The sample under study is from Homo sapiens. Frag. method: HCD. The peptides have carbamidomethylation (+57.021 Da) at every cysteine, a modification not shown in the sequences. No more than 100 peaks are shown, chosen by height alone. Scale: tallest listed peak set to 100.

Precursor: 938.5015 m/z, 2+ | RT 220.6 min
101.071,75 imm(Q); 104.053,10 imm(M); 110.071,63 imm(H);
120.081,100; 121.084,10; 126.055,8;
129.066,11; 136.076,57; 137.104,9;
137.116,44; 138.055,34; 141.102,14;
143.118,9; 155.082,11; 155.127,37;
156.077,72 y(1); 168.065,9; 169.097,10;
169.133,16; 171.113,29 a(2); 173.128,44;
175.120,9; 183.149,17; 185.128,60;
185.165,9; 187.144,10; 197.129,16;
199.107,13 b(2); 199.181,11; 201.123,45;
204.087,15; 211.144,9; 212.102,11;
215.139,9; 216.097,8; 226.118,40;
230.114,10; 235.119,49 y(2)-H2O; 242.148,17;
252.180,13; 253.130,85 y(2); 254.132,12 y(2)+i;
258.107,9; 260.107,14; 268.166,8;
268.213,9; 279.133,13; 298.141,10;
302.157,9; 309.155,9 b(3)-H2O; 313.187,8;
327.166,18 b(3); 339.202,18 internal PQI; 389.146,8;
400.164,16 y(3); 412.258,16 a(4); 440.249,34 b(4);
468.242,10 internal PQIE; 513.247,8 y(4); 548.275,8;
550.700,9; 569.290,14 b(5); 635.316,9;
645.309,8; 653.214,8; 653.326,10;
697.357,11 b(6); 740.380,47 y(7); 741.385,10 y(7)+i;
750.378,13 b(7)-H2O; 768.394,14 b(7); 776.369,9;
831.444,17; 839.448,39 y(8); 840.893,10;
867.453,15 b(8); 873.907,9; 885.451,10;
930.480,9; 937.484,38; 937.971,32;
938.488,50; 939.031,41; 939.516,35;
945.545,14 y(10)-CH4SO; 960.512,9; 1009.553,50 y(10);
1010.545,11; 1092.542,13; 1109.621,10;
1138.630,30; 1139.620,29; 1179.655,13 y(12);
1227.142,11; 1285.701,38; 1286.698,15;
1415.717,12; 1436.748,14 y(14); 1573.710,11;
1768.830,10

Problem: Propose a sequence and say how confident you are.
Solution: TPQIEQAVGIVGAVIM(ox)PH
Assignment confidence: almost certain, 99%